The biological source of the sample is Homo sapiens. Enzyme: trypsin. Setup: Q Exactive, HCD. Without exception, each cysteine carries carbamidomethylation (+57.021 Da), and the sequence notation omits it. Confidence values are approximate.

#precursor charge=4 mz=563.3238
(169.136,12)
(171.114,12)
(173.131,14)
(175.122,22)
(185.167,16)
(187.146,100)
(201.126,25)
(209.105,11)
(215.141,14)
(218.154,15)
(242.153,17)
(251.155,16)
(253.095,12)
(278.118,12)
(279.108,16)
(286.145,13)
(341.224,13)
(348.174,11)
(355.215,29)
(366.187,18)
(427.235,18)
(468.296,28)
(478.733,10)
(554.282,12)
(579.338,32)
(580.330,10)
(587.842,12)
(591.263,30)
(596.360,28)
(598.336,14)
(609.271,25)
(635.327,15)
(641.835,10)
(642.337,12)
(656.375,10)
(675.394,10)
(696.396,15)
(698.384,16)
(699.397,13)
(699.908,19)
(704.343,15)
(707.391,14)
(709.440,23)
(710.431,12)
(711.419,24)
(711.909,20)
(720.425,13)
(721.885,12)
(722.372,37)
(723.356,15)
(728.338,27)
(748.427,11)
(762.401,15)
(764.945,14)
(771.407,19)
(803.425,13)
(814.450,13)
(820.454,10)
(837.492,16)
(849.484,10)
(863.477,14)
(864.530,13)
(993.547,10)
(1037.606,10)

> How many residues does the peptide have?
19 amino acid residues.

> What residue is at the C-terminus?
That is lysine (K).

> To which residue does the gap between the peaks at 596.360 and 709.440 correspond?
Subtraction gives 113.080, which matches the residue mass of leucine or isoleucine (L/I) (113.084).

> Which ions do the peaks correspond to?
201.126,a2
218.154,y2
348.174,b3-H2O
355.215,y3
366.187,b3
468.296,y4
579.338,y5-NH3
587.842,y10++
591.263,b5-H2O
596.360,y5
609.271,b5
641.835,b11-H2O++
642.337,b11-NH3++
698.384,b12-H2O++
699.397,y12-H2O++
699.908,y12-NH3++
704.343,b6-H2O
707.391,b12++
709.440,y6
762.401,b13-H2O++
764.945,y13++
771.407,b13++
820.454,y7-NH3
837.492,y7
1037.606,y9

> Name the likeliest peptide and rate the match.
EVHDQLLQLHSIQLQLHAK
Match confidence: very high

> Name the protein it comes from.
Golgi-associated PDZ and coiled-coil motif-containing protein (GOPC, Q9HD26), residues 118 to 136.

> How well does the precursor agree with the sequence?
Since the calculated m/z is 563.3143, the error works out to +16.9 ppm.

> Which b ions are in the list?
b3, b5, b12 and b13.

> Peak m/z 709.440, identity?
The peak at m/z 709.440 is y6: the last 6 residues (LQLHAK), charge 1+.